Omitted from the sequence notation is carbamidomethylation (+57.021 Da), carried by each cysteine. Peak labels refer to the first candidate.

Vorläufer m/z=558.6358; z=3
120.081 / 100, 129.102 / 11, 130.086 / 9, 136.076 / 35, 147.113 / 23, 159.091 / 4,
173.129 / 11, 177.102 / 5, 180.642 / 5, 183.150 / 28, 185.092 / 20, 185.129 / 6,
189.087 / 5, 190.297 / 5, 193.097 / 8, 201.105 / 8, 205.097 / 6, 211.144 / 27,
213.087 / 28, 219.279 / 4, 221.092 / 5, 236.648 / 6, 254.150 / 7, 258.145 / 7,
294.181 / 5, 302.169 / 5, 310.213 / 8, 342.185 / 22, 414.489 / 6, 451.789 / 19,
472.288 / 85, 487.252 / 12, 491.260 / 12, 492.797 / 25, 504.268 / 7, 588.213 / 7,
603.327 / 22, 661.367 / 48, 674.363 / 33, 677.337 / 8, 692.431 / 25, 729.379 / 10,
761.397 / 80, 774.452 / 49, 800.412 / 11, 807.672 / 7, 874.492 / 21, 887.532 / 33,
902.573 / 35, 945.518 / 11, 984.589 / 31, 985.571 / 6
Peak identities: 472.288 -> y_4, 236.648 -> y_4^2, 603.327 -> y_5, 302.169 -> y_5^2, 674.363 -> y_6, 761.397 -> y_7, 945.518 -> y_9, 189.087 -> b_2, 487.252 -> b_5, 729.379 -> b_7, 800.412 -> b_8
Best hit: STQVALEALSAMPTVR (prob. 99%)
Mass error: +2.2 ppm
Intensity explained: 28%
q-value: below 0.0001
Protein match: Antigen peptide transporter 1 (Tap1, P21958)
Organism: Mus musculus

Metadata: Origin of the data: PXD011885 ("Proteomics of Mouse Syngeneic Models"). Species of origin: Mus musculus. The sample: strain: CT26; tumor type: colorectal cancer; extract: membrane-enriched fraction. Digest: trypsin. Precursors were fragmented using HCD; instrument: Q Exactive.